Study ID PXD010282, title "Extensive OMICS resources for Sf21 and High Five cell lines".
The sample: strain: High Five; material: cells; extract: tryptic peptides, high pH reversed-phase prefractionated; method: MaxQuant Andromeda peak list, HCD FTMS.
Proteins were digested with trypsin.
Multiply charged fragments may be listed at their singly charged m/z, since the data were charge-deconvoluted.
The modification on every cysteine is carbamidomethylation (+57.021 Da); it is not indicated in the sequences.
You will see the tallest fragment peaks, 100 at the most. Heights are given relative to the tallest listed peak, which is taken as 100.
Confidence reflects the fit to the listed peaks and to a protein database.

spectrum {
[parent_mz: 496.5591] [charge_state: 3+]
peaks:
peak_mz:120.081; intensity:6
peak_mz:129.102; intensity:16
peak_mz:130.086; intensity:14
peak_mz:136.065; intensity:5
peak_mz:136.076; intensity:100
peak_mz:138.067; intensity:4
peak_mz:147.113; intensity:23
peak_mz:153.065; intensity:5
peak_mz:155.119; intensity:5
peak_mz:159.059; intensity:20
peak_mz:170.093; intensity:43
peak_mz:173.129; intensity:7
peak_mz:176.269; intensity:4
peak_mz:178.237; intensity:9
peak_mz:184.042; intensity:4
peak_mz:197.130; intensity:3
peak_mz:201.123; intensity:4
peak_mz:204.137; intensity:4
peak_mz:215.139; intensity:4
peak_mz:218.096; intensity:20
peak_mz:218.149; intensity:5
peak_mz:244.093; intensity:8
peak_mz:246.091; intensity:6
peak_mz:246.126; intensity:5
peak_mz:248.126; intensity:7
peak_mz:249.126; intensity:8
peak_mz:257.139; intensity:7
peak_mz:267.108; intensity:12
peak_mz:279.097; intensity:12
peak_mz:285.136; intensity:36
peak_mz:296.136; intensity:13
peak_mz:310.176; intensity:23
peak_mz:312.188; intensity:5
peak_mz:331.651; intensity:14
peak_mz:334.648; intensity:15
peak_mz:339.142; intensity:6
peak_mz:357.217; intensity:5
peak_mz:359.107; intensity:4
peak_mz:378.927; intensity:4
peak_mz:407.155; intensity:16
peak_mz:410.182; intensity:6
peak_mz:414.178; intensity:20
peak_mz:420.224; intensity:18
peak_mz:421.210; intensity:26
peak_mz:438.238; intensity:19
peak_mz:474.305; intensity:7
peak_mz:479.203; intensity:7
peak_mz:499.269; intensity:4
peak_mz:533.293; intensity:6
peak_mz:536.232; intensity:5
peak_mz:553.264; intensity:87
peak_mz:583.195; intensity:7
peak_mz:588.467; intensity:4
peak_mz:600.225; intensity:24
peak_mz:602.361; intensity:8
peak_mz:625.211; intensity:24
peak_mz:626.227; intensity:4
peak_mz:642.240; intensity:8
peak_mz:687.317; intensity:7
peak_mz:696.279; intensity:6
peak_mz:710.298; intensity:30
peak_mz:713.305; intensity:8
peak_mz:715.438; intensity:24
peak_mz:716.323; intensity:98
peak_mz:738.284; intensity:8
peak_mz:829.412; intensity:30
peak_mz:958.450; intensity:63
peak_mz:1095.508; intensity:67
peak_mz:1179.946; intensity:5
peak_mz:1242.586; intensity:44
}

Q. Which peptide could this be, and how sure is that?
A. {"NMFHEIYDQYK": "very strong"}

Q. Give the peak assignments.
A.
- 147.113: y1
- 310.176: y2
- 438.238: y3
- 553.264: y4
- 716.323: y5
- 829.412: y6
- 958.450: y7
- 1095.508: y8
- 1242.586: y9
- 687.317: y10^2
- 246.091: b2
- 129.102: y1-18
- 130.086: y1-17
- 420.224: y3-18
- 421.210: y3-17
- 536.232: y4-17
- 642.240: b5-17
- 218.096: a2
- 244.093: int. DQ
- 257.139: int. FH-28
- 267.108: int. HE
- 279.097: int. YD
- 285.136: int. FH
- 407.155: int. YDQ
- 414.178: int. FHE
- 120.081: immonium F
- 136.076: immonium Y

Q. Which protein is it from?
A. Atypical kinase COQ8B, mitochondrial-like (LOC113500061, A0A7E5W7P9, Trichoplusia ni), residues 639 to 649 (other genes whose proteins hold it: 1).